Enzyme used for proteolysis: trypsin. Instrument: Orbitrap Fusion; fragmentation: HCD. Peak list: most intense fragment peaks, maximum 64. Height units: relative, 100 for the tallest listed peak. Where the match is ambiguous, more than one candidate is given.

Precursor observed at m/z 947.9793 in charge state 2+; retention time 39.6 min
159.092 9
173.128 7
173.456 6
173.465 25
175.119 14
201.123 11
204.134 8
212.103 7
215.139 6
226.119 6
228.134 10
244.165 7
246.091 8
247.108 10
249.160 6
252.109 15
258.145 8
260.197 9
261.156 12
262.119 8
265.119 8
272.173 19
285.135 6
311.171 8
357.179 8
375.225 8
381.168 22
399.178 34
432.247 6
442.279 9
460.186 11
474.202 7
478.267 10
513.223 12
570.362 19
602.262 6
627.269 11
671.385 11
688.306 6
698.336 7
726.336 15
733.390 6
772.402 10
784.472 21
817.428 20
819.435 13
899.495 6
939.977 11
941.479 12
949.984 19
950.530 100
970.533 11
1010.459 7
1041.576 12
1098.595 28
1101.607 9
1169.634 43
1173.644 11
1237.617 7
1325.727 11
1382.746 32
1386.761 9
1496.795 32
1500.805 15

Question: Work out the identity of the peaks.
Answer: y1+ +R 175.119 | y2+ +P 272.173 | y4+ +GL 442.279 | y6+ +TQ 671.385 | y7+ +I 784.472 | y8+ +D 899.495 | y9+ +A 970.533 | y10+ +A 1041.576 | y11+ +G 1098.595 | y12+ +A 1169.634 | y14+ +GV 1325.727 | y15+ +G 1382.746 | y16+ +N 1496.795 | y17++ +H 817.428 | b2+ +NF 262.119 | b3+ +H 399.178 | b4+ +N 513.223 | b6+ +GG 627.269 | b7+ +V 726.336 | b3-H2O+ 381.168 | a7+ 698.336 | IT internal 215.139 | GVA internal 228.134 | HN internal 252.109 | FH internal 285.135

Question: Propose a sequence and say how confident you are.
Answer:
1. NFHNGGVAGAADITQGLPR [secure, 99%]

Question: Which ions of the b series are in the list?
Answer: b2, b3, b4, b6 and b7.

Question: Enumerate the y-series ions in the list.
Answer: y1, y2, y4, y6, y7, y8, y9, y10, y11, y12, y14, y15, y16 and y17.